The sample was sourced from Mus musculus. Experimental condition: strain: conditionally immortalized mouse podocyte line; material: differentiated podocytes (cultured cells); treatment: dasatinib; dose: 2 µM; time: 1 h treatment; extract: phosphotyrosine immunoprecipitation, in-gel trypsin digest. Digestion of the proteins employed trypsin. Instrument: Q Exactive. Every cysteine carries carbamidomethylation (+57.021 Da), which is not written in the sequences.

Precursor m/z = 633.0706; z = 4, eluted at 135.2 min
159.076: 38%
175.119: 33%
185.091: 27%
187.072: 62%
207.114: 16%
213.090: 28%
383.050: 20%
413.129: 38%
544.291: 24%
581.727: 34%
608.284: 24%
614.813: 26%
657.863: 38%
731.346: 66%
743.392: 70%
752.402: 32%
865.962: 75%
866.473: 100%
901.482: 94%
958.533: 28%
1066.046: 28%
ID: GEDPSELATTVDKVVCLESARPR, 90%
Mods: only the fixed ones; Formula: C105H177N31O39S; Calculated mass: 2528.2541 Da; Error: -0.3 ppm; Matched intensity: 54%; Bonds covered: 8 of 22; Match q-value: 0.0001; Protein: LEM domain-containing protein 2 (Lemd2, Q6DVA0); Species: Mus musculus; Measured neutral mass: 2528.253 Da
Marked peaks:
| m/z | ion |
|---|---|
| 175.12 | y1 |
| 544.29 | y9 2+ |
| 657.86 | y11 2+ |
| 865.96 | y15 2+ |
| 901.48 | y16 2+ |
| 1066.05 | y19 2+ |
| 743.39 | y20 3+ |
| 187.07 | b2 |
| 159.08 | a2 |
| 185.09 | int. PS |